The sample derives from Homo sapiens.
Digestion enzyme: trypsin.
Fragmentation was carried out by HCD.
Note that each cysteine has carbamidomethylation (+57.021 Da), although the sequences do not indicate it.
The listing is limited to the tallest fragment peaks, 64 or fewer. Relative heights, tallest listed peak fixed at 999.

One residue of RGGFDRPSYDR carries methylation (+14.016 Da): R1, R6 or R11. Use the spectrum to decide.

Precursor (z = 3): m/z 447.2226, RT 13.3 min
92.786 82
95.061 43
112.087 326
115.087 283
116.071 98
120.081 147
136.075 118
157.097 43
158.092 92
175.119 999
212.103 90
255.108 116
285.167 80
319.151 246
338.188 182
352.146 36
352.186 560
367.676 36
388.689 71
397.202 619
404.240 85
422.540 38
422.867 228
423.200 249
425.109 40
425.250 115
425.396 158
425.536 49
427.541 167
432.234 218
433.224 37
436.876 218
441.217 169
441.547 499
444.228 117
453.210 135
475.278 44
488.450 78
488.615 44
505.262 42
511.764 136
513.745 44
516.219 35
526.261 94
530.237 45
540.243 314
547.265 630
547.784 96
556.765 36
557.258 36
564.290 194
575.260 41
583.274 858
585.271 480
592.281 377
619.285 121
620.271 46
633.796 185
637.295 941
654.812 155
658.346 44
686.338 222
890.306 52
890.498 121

Site assignment: R1 (R(me)GGFDRPSYDR). The signal assigned to y(6)^2+ at 397.202, b(5) at 547.265 and y(10)^2+ at 585.271 is compatible with R1 and not with R6. The site that agrees with y(1) at 175.119, b(5) at 547.265 and y(5) at 637.295 is R1 and not R11.

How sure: 99%
Annotation: y(1) = 175.119, y(3) = 453.210, y(4) = 540.243, y(5) = 637.295, y(5)^2+ = 319.151, y(6)^2+ = 397.202, y(9)^2+ = 556.765, y(10)^2+ = 585.271, b(3) = 285.167, b(4) = 432.234, b(5) = 547.265, b(6)^2+ = 352.186, b(8)^2+ = 444.228, b(10)^2+ = 583.274, y(1)-NH3 = 158.092, y(5)-H2O = 619.285, y(5)-NH3 = 620.271, y(6)-NH3^2+ = 388.689, b(5)-NH3 = 530.237, b(6)-NH3 = 686.338, a(4) = 404.240, precursor-H2O^3+ = 441.217, precursor-NH3^3+ = 441.547, imm. R-NH3 = 112.087, imm. F = 120.081, imm. Y = 136.075